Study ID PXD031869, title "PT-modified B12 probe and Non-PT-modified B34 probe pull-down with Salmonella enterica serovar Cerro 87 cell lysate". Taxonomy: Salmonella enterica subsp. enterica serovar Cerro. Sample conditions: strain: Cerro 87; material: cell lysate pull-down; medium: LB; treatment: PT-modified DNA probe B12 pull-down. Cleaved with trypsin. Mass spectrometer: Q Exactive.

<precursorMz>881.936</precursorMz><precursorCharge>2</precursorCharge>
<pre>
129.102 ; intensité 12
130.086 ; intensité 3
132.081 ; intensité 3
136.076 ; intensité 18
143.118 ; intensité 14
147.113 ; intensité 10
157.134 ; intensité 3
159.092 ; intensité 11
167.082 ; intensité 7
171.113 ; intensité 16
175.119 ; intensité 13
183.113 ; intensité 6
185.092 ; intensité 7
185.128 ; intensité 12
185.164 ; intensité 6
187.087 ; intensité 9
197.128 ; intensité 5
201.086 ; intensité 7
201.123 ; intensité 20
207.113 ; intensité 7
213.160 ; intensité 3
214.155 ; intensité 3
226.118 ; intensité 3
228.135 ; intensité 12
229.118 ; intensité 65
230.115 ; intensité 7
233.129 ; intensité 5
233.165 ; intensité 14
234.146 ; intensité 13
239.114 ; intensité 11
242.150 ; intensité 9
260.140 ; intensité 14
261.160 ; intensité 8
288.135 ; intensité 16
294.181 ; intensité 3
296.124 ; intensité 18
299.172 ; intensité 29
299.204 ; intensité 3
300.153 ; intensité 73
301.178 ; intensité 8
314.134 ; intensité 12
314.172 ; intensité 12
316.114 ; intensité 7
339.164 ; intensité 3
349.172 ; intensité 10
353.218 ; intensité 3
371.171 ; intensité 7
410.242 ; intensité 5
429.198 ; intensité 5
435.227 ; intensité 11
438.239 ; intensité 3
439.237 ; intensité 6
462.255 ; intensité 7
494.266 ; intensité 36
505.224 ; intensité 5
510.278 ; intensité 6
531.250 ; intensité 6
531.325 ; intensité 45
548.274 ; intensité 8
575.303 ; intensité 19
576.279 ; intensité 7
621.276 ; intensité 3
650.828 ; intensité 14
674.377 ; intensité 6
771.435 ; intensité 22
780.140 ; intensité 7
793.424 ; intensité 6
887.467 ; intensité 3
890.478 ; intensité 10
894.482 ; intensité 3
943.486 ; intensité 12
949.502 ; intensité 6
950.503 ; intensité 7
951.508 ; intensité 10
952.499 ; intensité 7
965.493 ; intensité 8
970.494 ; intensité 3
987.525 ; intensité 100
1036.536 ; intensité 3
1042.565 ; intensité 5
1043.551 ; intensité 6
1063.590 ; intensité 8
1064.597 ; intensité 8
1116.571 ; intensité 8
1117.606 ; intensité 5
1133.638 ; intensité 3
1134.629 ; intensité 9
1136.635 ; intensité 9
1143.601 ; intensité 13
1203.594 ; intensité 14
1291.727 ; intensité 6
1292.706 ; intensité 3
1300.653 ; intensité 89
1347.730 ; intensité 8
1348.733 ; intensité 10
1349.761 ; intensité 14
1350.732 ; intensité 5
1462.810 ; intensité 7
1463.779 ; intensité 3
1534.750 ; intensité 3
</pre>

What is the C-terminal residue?
That is arginine (R).

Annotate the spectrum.
175.119 = y1 +R, 531.325 = y5, 793.424 = y7 +FD, 890.478 = y8 +P, 987.525 = y9 +P, 494.266 = y9^2, 1116.571 = y10 +E, 1203.594 = y11 +S, 1300.653 = y12 +P, 650.828 = y12^2, 1534.750 = y14 +AY, 229.118 = b2 +VE, 300.153 = b3 +A, 970.494 = y9-NH3, 201.123 = a2, 167.082 = internal PS-H2O, 185.092 = internal PS, 185.164 = internal VI-CO, 201.086 = internal EA, 213.160 = internal VI, 296.124 = internal PSE-H2O, 314.134 = internal PSE, 136.076 = imm(Y)

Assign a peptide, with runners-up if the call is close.
  VEAYPSEPPFDGVISR (prob. 99%)

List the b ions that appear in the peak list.
b2 and b3.